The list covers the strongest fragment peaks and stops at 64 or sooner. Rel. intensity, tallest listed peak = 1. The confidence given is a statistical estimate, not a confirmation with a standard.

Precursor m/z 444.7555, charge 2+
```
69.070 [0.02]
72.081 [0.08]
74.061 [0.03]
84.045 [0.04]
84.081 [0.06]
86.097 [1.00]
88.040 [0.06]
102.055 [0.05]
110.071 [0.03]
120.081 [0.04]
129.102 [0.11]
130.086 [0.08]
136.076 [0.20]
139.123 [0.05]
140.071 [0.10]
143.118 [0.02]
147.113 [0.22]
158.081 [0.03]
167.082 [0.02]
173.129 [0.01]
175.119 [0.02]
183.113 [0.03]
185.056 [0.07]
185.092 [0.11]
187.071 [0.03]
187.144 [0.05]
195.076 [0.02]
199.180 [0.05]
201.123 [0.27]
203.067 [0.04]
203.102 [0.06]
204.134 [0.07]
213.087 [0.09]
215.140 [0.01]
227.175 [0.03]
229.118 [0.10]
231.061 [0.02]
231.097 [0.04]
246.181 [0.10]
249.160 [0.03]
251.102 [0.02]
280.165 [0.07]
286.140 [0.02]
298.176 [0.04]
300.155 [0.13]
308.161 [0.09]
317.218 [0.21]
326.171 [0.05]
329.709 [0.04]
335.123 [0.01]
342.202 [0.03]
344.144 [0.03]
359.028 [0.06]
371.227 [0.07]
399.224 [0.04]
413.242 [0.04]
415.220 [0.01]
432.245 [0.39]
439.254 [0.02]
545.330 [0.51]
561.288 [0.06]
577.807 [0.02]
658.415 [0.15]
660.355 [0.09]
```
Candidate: ETILDAVK 50% or ETLIDAVK 50%
What each peak is (best match): V immonium (72.081); T immonium (74.061); E-H2O immonium (84.045); K-NH3 immonium (84.081); L/I immonium (86.097); D immonium (88.040); a1+ (102.055); y1-H2O+ (129.102); y1-NH3+ (130.086); y1+ (147.113); int DA (187.071); int TI-CO (187.144); int IL-CO (199.180); int LD-CO (201.123); a2+ (203.102); b2-H2O+ (213.087); int TI (215.140); int IL (227.175); int LD (229.118); b2+ (231.097); y2+ (246.181); int DAV (286.140); int LDA (300.155); y3+ (317.218); b3-H2O+ (326.171); y6++ (329.709); int ILD (342.202); y7-H2O++ (371.227); int LDAV (399.224); int ILDA (413.242); y4-NH3+ (415.220); y4+ (432.245); b4-H2O+ (439.254); y5+ (545.330); y6+ (658.415)

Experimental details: Species sampled: Sordaria macrospora. Proteolytic enzyme: trypsin.